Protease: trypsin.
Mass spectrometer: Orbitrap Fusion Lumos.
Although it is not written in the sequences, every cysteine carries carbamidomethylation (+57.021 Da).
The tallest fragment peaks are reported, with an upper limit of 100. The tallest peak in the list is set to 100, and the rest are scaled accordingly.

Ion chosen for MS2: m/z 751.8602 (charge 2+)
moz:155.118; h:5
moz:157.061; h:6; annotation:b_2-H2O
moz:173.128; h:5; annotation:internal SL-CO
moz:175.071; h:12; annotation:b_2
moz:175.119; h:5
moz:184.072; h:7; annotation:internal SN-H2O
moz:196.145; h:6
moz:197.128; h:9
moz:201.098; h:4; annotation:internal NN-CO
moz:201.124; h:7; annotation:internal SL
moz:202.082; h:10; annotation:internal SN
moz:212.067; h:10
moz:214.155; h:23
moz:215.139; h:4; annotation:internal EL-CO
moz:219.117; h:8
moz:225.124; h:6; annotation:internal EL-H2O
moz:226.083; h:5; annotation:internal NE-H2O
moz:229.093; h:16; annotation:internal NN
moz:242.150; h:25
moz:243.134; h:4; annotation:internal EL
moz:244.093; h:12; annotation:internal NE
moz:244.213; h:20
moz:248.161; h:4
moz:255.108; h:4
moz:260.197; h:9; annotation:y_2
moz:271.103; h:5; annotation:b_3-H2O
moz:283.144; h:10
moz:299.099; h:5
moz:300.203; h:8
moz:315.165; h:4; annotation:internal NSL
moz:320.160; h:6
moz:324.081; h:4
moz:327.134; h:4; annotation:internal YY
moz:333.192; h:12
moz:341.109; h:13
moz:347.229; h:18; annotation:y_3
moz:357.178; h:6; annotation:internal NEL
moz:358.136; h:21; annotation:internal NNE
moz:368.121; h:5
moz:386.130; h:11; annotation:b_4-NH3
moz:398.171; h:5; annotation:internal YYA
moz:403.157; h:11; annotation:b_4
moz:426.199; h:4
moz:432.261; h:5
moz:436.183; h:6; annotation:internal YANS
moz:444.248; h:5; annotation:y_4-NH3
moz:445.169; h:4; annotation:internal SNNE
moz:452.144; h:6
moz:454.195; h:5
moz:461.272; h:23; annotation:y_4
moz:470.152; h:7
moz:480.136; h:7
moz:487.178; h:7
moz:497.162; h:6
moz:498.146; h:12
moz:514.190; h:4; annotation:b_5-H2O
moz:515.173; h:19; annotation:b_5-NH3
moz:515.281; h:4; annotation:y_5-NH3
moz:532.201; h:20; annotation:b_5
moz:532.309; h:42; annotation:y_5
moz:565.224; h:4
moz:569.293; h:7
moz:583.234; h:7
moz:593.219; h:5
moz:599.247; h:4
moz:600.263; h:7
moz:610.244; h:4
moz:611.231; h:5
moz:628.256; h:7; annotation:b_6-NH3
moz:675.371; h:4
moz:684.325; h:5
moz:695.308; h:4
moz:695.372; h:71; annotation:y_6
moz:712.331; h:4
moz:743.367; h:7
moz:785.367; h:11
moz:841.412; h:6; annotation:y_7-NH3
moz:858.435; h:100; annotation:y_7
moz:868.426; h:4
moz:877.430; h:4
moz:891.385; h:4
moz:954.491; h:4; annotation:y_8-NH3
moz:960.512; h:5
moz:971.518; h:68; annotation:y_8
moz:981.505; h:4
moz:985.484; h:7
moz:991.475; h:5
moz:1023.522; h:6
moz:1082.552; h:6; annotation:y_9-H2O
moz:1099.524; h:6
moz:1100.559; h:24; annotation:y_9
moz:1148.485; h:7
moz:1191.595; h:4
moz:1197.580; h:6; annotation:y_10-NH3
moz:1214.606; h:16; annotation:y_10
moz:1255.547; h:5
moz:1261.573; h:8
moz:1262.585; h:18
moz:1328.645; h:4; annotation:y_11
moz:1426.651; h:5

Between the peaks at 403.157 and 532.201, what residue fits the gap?
With a residue mass of 129.043, glutamate (E) matches the gap of 129.044.

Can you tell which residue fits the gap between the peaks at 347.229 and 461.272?
The gap is 114.043, which matches asparagine (N), residue mass 114.043.

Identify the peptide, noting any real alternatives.
SSNNELYYANSLK
Confidence: firm

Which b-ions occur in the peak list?
b2, b4 and b5.